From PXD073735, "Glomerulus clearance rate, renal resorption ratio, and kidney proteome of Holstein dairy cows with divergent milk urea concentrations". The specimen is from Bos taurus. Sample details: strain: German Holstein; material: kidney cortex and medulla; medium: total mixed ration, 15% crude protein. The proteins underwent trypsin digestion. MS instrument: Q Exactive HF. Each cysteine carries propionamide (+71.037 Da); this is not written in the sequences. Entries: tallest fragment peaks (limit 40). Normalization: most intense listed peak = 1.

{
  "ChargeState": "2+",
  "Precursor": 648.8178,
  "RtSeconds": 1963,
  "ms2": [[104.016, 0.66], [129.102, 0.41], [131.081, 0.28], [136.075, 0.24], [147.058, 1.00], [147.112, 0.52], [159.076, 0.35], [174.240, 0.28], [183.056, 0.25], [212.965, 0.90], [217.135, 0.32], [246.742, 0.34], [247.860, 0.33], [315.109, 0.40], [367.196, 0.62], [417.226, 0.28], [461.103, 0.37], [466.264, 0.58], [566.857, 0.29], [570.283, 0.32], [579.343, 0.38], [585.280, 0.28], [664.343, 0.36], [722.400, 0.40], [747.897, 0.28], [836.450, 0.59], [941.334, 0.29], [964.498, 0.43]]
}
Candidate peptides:
* GTCQDAAIVGYK 99%
Chemical formula: C55H89N15O19S
Calculated mass: 1295.6180 Da
Precursor mass error: +2.4 ppm
Explained intensity: 41%
Bond coverage: 7 of 11
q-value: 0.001
Observed mass: 1295.621 Da
Termini: one end was not made by the enzyme
Stretches of unproven order: G1-T2, D5-A7, G10-Y11
Assignments:
367.20 y3+
836.45 y8+
466.26 y4+
147.11 y1+
964.50 y9+
129.10 y1-H2O+
315.11 b3-H2O+
579.34 y5+
159.08 b2+
131.08 a2+
136.08 imm Y